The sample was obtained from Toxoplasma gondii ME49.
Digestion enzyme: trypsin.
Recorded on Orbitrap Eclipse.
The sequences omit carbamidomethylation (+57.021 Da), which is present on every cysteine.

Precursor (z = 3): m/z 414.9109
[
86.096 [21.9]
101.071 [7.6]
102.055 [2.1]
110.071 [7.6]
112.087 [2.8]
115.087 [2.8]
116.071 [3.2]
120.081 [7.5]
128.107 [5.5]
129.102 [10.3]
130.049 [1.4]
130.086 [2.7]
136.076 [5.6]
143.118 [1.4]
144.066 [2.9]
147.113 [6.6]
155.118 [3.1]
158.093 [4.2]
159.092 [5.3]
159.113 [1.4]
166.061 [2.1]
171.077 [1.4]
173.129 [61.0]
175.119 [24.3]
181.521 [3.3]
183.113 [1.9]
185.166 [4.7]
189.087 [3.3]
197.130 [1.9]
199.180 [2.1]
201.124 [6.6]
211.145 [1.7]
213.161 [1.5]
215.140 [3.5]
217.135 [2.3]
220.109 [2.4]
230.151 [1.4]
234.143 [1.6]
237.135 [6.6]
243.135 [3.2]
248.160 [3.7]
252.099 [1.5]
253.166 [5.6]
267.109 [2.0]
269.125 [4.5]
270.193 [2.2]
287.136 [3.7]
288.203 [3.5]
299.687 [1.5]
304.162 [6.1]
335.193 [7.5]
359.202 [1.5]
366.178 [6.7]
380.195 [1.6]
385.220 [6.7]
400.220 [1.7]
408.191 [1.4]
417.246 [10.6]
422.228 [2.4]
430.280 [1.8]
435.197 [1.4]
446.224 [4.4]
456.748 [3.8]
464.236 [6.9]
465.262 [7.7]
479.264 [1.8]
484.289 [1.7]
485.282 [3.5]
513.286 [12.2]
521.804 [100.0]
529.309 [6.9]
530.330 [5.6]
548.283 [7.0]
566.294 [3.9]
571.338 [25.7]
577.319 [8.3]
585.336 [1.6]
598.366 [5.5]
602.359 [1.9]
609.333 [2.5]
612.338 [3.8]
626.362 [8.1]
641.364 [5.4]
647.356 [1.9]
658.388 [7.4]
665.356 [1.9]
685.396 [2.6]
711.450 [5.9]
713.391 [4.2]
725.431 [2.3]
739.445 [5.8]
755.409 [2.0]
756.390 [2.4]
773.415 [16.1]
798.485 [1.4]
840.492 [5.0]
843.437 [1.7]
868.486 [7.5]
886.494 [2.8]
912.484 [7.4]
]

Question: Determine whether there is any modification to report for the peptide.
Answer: The answer is no.

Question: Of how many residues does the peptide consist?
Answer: Peptide length = 10 residues.

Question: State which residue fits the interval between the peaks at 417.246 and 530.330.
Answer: The observed gap, 113.084, agrees with the residue mass of leucine or isoleucine (L/I), 113.084.

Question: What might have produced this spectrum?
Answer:
1) TVIRDQLIER 0.99

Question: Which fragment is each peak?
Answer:
* 175.119 = y1
* 304.162 = y2
* 417.246 = y3
* 530.330 = y4
* 658.388 = y5
* 773.415 = y6
* 465.262 = y7^2
* 521.804 = y8^2
* 571.338 = y9^2
* 201.124 = b2
* 585.336 = b5
* 713.391 = b6
* 158.093 = y1-NH3
* 287.136 = y2-NH3
* 400.220 = y3-NH3
* 641.364 = y5-NH3
* 755.409 = y6-H2O
* 756.390 = y6-NH3
* 912.484 = y7-NH3
* 456.748 = y7-NH3^2
* 513.286 = y8-NH3^2
* 183.113 = b2-H2O
* 173.129 = a2
* 685.396 = a6
* 185.166 = int VI-CO
* 213.161 = int VI
* 215.140 = int IE-CO
* 243.135 = int IE
* 270.193 = int IR
* 385.220 = int IRD
* 484.289 = int VIRD
* 86.096 = immonium L/I
* 101.071 = immonium Q
* 102.055 = immonium E
* 112.087 = immonium R-NH3

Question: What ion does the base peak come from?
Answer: The peak at m/z 521.804 comes from y8^2, that is, the last 8 residues (IRDQLIER), charge 2+.

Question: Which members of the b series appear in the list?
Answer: b2, b5 and b6.